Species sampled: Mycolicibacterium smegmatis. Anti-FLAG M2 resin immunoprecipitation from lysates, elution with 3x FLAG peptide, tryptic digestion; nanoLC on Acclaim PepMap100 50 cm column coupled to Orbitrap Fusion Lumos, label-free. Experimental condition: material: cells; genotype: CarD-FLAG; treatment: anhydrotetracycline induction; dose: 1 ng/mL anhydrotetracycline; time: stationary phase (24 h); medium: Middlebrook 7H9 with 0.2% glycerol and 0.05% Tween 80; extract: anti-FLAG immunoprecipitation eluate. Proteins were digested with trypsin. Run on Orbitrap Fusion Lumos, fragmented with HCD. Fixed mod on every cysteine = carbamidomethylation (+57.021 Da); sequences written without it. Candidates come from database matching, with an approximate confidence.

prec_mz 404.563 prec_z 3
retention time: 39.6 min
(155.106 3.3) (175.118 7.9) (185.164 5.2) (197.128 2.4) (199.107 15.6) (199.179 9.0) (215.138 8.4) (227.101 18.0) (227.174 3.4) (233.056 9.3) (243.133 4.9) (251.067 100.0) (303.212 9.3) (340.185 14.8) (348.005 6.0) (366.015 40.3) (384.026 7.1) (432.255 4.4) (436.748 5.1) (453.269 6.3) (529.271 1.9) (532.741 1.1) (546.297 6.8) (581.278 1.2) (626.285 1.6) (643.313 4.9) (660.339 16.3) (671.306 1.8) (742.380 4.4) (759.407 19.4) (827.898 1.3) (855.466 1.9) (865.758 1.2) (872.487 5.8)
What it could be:
1. PEIIVNNEKR (firm, 99%)
PTMs: none
Elemental formula: C52H90N16O17
Matched intensity: 48%
Backbone bonds with an ion: 8 of 9
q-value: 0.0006
Protein's organism: Mycolicibacterium smegmatis
Neutral mass: 1210.667 Da
Cleavage: one end was not made by the enzyme
Labelled peaks:
175.118 → y(1)
199.107 → a(2)
199.179 → internal-II-CO
215.138 → internal-EI-CO
227.101 → b(2)
227.174 → internal-II
243.133 → internal-EI
303.212 → y(2)
340.185 → b(3)
432.255 → y(3)
436.748 → y(7)(2+)
453.269 → b(4)
529.271 → y(4)-NH3
546.297 → y(4)
643.313 → y(5)-NH3
660.339 → y(5)
742.380 → y(6)-NH3
759.407 → y(6)
855.466 → y(7)-NH3
872.487 → y(7)